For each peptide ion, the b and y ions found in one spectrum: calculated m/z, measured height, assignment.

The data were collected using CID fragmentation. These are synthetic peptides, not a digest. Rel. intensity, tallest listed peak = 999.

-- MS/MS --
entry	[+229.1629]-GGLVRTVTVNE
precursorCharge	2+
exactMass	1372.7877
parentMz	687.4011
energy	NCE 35
# m/e	height	Annotation
613.875	999	b10^2
1030.589	842	y9
556.366	445	b4
507.319	265	b8^2
344.213	253	b2
1013.630	132	b8
457.297	120	b3
1112.699	120	b9
544.309	96	y10^2
917.505	96	y8
262.103	72	y2
1226.742	72	b10
515.798	60	y9^2
561.288	60	y5
912.583	60	b7
356.737	48	b5^2
456.795	48	b7^2
662.336	48	y6
712.467	48	b5
818.437	48	y7
1087.611	48	y10
407.261	36	b6^2
287.192	24	b1
813.514	24	b6
361.172	12	y3
462.219	12	y4

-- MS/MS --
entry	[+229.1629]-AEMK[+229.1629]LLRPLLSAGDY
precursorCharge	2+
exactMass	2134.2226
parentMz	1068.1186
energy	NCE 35
# m/e	height	Annotation
977.582	999	b14^2
812.523	50	b10^2
853.497	50	y13^2
1300.818	50	b7
856.039	40	b11^2
891.557	40	b12^2
918.548	40	b4
920.068	40	b13^2
991.521	40	y9
1144.716	40	b6
650.912	30	b7^2
755.981	30	b9^2
1031.632	30	b5
430.250	20	b2
835.420	20	y8
1104.605	20	y10
1217.689	20	y11
918.019	10	y14^2
1705.987	10	y13

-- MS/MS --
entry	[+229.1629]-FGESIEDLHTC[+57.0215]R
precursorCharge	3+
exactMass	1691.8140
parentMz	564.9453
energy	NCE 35
# m/e	height	Annotation
436.197	999	y3
573.256	759	y4
1007.488	739	b7
343.674	619	y5^2
650.335	619	b4
335.150	569	y2
763.419	460	b5
287.132	420	y4^2
801.367	350	y6
629.319	330	b9^2
401.187	300	y6^2
522.251	300	y8^2
1120.572	250	b8
686.340	230	y5
892.461	220	b6
930.410	210	y7
465.709	160	y7^2
679.843	120	b10^2
377.239	100	b1
434.260	100	b2
175.119	90	y1
658.799	70	y11^2
630.288	20	y10^2

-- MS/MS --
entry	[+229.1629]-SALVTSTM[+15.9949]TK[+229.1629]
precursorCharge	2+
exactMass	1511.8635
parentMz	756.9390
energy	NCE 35
# m/e	height	Annotation
725.406	999	y4
501.323	50	b3
600.392	50	b4
913.486	30	y6
388.239	20	b2
701.440	20	b5
1012.555	20	y7
376.276	10	y1
477.323	10	y2
812.439	10	y5

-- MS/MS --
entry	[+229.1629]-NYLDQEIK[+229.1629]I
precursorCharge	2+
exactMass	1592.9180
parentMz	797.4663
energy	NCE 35
# m/e	height	Annotation
735.387	999	b4
731.919	919	b8^2
859.545	689	y5
992.489	250	b6
602.444	240	y3
489.360	230	y2
974.572	210	y6
507.276	190	b2
1105.573	160	b7
620.361	150	b3
1087.656	150	y7
344.213	110	b1
1250.719	100	y8
863.446	70	b5

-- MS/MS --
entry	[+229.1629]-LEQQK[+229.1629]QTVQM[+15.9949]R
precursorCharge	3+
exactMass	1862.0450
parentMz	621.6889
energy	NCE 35
# m/e	height	Annotation
600.355	999	b3
771.456	20	b9^2
607.369	10	b6^2
657.893	10	b7^2
707.427	10	b8^2

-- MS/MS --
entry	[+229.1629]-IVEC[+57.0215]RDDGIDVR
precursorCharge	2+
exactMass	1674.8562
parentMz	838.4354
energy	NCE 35
# m/e	height	Annotation
1402.683	999	b10
1117.551	739	b7
1002.524	519	b6
559.320	509	y5
274.187	490	y2
674.347	440	y6
1501.752	110	b11
751.380	100	b11^2
887.497	90	b5
571.365	70	b3
1174.572	70	b8
617.778	60	y10^2
701.845	60	b10^2
789.374	60	y7
1105.505	60	y9
553.256	50	y9^2
442.323	30	b2
502.298	20	y4
667.312	20	y11^2
945.475	20	y8
1287.656	20	b9
389.214	10	y3
644.332	10	b9^2
731.396	10	b4

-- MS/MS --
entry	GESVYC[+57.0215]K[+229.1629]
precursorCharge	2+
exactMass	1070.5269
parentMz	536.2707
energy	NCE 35
# m/e	height	Annotation
699.370	999	y3
376.276	350	y1
443.239	240	y5^2
373.172	120	b4
399.723	100	y4^2
696.266	90	b6
274.103	70	b3
187.071	50	b2
798.438	50	y4
885.470	30	y5
507.760	10	y6^2

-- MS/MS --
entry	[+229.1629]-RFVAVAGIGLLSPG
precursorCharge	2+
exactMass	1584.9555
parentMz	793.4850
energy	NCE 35
# m/e	height	Annotation
707.443	999	b12^2
755.969	539	b13^2
663.927	500	b11^2
607.385	350	b10^2
784.456	350	y9
550.843	220	b9^2
713.419	190	y8
1413.878	90	b12
522.332	70	b8^2
1326.846	70	b11
802.514	60	b5
1043.656	60	b8
873.551	50	b6
1213.762	50	b10
632.408	40	b3
656.398	40	y7
703.445	40	b4
1100.678	40	b9
486.292	30	y5
930.572	30	b7
260.124	20	y3
465.790	20	b7^2
533.340	20	b2
543.314	20	y6
883.525	10	y10
1053.630	10	y12

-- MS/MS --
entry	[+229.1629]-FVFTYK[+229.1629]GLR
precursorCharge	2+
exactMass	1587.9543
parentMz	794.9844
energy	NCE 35
# m/e	height	Annotation
1113.662	999	y7
1212.730	749	y8
377.239	729	b1
476.307	549	b2
707.929	549	b8^2
966.593	450	y6
623.375	400	b3
1414.850	360	b8
865.546	280	y5
651.387	220	b7^2
622.876	210	b6^2
724.423	210	b4
702.482	160	y4
606.869	150	y8^2
1244.744	100	b6
1301.766	100	b7
557.335	90	y7^2
887.486	90	b5
345.224	80	y3
433.276	30	y5^2
288.203	20	y2
351.745	20	y4^2
483.800	20	y6^2

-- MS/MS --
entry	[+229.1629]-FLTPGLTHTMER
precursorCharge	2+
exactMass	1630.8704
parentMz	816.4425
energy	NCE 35
# m/e	height	Annotation
1041.515	999	y9
591.370	649	b3
490.323	460	b2
377.239	410	b1
1142.562	360	y10
1255.646	290	y11
729.387	150	b11^2
599.345	130	b9^2
774.356	110	y6
858.529	110	b6
1457.766	110	b11
959.576	100	b7
548.821	80	b8^2
944.462	80	y8
673.309	70	y5
536.250	50	y4
745.445	50	b5
664.865	40	b10^2
887.440	40	y7
1096.635	40	b8
304.162	30	y2
628.327	30	y11^2
435.202	20	y3
688.423	20	b4
1197.683	20	b9
1328.723	10	b10

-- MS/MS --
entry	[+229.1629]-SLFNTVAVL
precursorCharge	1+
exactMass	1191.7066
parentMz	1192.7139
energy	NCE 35
# m/e	height	Annotation
1061.619	999	b8
962.551	709	b7
891.514	440	b6
792.445	210	b5
691.398	90	b4
577.355	50	b3
430.286	30	b2

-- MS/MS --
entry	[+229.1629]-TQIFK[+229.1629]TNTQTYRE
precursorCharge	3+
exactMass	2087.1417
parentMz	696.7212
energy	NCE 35
# m/e	height	Annotation
879.473	999	y12^2
760.945	961	b9^2
538.847	845	b5^2
646.392	845	b7^2
811.469	807	b10^2
758.901	576	y10^2
459.276	423	b2
589.371	423	b6^2
797.379	423	y6
685.367	384	y9^2
572.361	346	b3
815.444	346	y11^2
893.001	346	b11^2
1012.469	269	y8
568.273	231	y4
331.218	192	b1
719.429	192	b4
911.422	192	y7
467.225	115	y3
304.162	77	y2
971.052	77	b12^2

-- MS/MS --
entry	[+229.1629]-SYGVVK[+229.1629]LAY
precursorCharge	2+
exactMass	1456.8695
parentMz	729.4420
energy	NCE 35
# m/e	height	Annotation
638.905	999	b8^2
603.387	689	b7^2
546.845	490	b6^2
636.355	150	b4
978.619	150	y7
822.529	140	y5
1141.682	100	y8
480.266	70	b2
537.287	70	b3
723.460	70	y4
317.202	60	b1
735.424	50	b5
921.597	40	y6